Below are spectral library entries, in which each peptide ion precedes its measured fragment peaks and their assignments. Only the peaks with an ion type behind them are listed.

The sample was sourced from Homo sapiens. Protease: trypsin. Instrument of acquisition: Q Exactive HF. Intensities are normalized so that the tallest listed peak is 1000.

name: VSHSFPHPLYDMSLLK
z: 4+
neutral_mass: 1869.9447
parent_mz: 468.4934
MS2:
(147.113,1000) y1
(460.316,871) y4
(260.196,866) y2
(489.235,646) internal-PLYD
(396.693,387) b7++
(373.278,361) y3
(792.389,343) b7
(501.759,291) b9++
(640.801,291) b11++
(306.156,182) b3-H2O
(723.342,173) internal-PHPLYD
(242.187,166) y2-H2O
(558.262,164) b5
(591.365,147) y5
(324.163,146) b3
(445.220,140) b8++
//
Confidence in the match: firm, 99%

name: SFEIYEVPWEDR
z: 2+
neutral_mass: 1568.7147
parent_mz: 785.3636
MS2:
(207.113,1000) a2
(235.109,799) b2
(702.326,731) y5
(1093.487,667) y8
(364.147,592) b3
(175.118,476) y1
(801.390,334) y6
(930.438,333) y7
(1206.584,180) y9
(290.144,128) y2
(685.299,123) y5-NH3
(293.110,122) internal-YE
(201.122,108) internal-EV-CO
(1335.617,97) y10
(159.091,94) imm. W
(197.126,82) internal-VP
(912.425,77) y7-H2O
(284.139,76) internal-PW
(277.116,62) internal-FE
(229.119,54) internal-EV
(346.137,51) b3-H2O
(413.181,49) internal-PWE
(477.230,49) b4
(158.093,47) y1-NH3
(605.265,47) y4
(419.195,38) y3
//
Confidence in the match: firm, 99%

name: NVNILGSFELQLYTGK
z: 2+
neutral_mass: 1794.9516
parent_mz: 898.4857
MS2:
(214.119,1000) b2
(328.159,964) b3
(186.122,587) a2
(200.141,411) internal-NI-CO
(1242.657,360) y11
(441.246,324) b4
(305.181,312) y3
(468.240,284) y4
(228.133,257) internal-NI
(1355.710,233) y12
(581.325,203) y5
(204.136,160) y2
(147.113,151) y1
(242.150,132) internal-LQ
(413.250,129) a4
(951.502,114) y8
(709.390,109) y6
(822.467,102) y7
(692.364,102) y6-NH3
(1098.584,97) y9
(311.132,70) b3-NH3
(227.174,69) internal-IL
(327.203,68) internal-VNI
(300.162,67) a3
//
Confidence in the match: firm, 99%